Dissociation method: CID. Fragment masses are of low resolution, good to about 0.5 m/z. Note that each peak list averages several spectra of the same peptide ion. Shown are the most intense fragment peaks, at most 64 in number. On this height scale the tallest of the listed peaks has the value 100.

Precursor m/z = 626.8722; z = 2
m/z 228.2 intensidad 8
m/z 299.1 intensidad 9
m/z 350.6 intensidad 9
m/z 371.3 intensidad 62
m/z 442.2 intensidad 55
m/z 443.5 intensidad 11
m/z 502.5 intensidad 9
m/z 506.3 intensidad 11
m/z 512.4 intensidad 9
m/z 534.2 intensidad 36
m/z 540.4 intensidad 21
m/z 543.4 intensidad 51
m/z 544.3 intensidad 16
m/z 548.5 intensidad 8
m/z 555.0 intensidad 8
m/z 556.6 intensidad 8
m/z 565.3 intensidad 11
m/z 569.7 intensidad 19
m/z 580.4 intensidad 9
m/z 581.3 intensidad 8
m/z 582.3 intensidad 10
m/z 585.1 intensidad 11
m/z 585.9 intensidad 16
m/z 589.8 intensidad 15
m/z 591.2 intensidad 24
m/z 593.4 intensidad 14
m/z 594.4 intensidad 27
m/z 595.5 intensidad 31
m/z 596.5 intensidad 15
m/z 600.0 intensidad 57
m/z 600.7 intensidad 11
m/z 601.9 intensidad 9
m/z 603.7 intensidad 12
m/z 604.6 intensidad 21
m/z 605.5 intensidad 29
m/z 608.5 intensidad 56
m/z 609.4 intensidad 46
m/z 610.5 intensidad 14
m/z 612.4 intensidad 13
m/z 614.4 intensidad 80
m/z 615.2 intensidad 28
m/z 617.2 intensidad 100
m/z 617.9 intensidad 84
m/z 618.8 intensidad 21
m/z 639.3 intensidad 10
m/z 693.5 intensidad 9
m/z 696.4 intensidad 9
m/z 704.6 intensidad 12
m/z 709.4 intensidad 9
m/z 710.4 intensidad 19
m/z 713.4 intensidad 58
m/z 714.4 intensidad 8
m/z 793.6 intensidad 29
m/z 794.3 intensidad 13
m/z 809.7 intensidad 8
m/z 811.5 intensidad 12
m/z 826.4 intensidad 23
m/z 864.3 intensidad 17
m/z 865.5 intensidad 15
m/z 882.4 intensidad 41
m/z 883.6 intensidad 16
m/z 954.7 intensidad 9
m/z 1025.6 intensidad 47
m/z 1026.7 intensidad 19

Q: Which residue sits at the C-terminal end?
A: That is arginine (R).

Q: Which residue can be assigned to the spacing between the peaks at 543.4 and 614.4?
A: The step is 71.0; alanine (A) has residue mass 71.0 and matches it.

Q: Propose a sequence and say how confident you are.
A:
1. VQAQLVATAPVR [near certain]

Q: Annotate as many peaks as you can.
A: 371.3 (y3), 442.2 (y4), 543.4 (y5), 614.4 (y6), 713.4 (y7), 826.4 (y8), 954.7 (y9), 1025.6 (y10), 228.2 (b2), 299.1 (b3), 540.4 (b5), 639.3 (b6), 710.4 (b7), 811.5 (b8), 882.4 (b9), 696.4 (y7-NH3), 512.4 (a5), 617.9 (precursor-H2O²⁺), 544.3 (y5+i), 714.4 (y7+i), 883.6 (b9+i), 1026.7 (y10+i)

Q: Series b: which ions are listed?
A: b2, b3, b5, b6, b7, b8 and b9.

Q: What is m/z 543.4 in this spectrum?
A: The m/z 543.4 peak is y5, meaning the last 5 residues (TAPVR), charge 1+.

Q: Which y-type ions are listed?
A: y3, y4, y5, y6, y7, y8, y9 and y10.

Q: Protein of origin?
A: N-alpha-acetyltransferase 35, NatC auxiliary subunit (mak10, Q9USY3), residues 295 to 306.